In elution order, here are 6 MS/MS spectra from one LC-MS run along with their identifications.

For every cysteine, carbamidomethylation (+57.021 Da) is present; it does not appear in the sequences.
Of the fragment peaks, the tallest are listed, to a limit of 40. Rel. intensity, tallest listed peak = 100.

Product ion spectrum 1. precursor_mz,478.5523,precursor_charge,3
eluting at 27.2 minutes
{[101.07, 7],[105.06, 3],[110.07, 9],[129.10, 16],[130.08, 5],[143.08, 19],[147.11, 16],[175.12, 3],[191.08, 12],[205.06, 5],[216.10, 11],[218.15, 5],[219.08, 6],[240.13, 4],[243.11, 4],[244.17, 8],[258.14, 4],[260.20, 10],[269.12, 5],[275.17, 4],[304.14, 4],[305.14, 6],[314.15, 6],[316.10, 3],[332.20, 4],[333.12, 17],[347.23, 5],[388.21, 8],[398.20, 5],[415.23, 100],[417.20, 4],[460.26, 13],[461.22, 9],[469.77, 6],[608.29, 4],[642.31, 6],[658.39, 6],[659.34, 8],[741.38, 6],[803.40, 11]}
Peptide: SMSSTHGSPSVNSR (90%)
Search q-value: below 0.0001 | Residues whose order the peaks leave open: S1-M2, S3-H6, G7-S8, P9-S13
Fragment ions:
175.12	y1+ +R
659.34	y6+
803.40	y8+ +GS
608.29	y12++
219.08	b2+ +SM
191.08	a2+
110.07	Imm-H

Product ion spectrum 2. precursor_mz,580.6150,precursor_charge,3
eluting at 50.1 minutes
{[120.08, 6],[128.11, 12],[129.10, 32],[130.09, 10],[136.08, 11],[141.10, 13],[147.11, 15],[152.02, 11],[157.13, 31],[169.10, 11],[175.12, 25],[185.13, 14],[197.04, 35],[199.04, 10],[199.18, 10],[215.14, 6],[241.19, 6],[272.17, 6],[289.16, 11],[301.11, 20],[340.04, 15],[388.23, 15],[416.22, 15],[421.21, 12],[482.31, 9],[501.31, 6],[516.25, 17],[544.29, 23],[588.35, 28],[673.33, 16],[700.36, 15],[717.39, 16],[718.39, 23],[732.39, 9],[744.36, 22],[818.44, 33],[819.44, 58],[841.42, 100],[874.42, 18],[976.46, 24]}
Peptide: GDQVSQNGLPAEQGSPR (99%)
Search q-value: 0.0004 | Residues whose order the peaks leave open: G1-Q3, V4-L9, G14-S15
Fragment ions:
175.12	y1+ +R
272.17	y2+ +P
416.22	y4+ +GS
544.29	y5+ +Q
673.33	y6+ +E
744.36	y7+ +A
841.42	y8+ +P
421.21	y8++
301.11	b3+ +GDQ

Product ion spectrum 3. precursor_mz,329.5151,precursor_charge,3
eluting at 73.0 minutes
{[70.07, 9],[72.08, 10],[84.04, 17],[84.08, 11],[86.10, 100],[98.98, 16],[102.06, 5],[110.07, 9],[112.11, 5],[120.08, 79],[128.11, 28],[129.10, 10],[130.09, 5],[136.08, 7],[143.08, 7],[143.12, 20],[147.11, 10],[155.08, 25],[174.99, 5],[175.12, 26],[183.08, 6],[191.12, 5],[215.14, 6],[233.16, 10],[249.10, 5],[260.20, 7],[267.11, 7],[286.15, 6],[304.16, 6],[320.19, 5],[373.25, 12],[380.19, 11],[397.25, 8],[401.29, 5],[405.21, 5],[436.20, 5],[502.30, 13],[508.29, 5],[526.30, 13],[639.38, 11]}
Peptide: EAFLEHLK (99%)
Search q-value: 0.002 | Residues whose order the peaks leave open: E1-F3
Fragment ions:
147.11	y1+ +K
260.20	y2+ +L
397.25	y3+ +H
526.30	y4+ +E
639.38	y5+ +L
320.19	y5++
129.10	y1-H2O+
130.09	y1-NH3+
508.29	y4-H2O+
183.08	b2-H2O+
102.06	a1+
249.10	int EH-H2O
267.11	int EH
380.19	int LEH
84.04	Imm-E-H2O
84.08	Imm-K-NH3
86.10	Imm-L/I
110.07	Imm-H
120.08	Imm-F

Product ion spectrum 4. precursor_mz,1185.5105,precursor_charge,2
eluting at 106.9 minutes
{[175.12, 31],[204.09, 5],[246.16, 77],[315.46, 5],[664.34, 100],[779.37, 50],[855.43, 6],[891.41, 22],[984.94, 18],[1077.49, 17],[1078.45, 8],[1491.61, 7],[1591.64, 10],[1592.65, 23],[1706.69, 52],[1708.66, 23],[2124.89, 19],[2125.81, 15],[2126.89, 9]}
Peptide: TDADADSWSEIREDDAAFEAR (90%)
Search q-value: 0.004 | Residues whose order the peaks leave open: T1-D2, A3-D6, S7-D14, A16-E19
Fragment ions:
175.12	y1+ +R
246.16	y2+ +A
664.34	y6+
779.37	y7+ +D
891.41	y15++
1077.49	y19++
1591.64	b14+
1706.69	b15+ +D
2124.89	b19+

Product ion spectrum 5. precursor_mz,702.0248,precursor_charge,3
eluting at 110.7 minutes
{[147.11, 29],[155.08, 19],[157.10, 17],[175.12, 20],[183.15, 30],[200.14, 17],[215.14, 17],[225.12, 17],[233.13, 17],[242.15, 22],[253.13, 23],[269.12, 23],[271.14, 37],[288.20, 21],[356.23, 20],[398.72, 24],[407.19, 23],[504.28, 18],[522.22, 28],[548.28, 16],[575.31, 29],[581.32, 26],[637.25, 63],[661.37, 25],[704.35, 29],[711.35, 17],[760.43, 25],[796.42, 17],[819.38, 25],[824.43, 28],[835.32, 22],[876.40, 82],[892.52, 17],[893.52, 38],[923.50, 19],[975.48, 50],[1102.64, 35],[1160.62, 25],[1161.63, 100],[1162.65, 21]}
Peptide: VGNIEIKDLM[Oxidation]VGDEASELR (99%)
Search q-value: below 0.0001 | Residues whose order the peaks leave open: V1-G2, I4-M10, S16-E17
Fragment ions:
175.12	y1+ +R
288.20	y2+ +L
504.28	y4+ +SE
575.31	y5+ +A
704.35	y6+ +E
819.38	y7+ +D
876.40	y8+ +G
975.48	y9+ +V
157.10	b2+ +VG
271.14	b3+ +N
253.13	b3-H2O+

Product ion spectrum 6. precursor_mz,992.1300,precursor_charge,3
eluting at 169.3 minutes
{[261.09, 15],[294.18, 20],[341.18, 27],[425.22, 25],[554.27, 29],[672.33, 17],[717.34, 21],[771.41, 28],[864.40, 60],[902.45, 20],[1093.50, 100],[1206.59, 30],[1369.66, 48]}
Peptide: EMASVGEPDKLSMVMYLTQFYEMFK (90%)
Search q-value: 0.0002 | Residues whose order the peaks leave open: E1-M2, A3-M15, T18-Q19, F24-K25
Fragment ions:
294.18	y2+ +FK
425.22	y3+ +M
554.27	y4+ +E
717.34	y5+ +Y
864.40	y6+ +F
1093.50	y8+ +TQ
1206.59	y9+ +L
1369.66	y10+ +Y
261.09	b2+ +EM
341.18	int PDK

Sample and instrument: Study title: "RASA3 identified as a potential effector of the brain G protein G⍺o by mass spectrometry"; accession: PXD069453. The sample analysed here came from Mus musculus. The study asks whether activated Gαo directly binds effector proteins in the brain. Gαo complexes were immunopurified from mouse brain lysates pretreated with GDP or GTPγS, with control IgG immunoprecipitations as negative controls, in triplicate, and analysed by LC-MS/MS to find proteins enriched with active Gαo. Recorded for this sample: material: whole brain lysate immunoprecipitate; treatment: anti-Gαo IP, GDP; dose: 100 µM nucleotide; extract: gel plug in-gel tryptic digest. Protein cleavage by trypsin. What were the spectra measured on? Q Exactive Plus.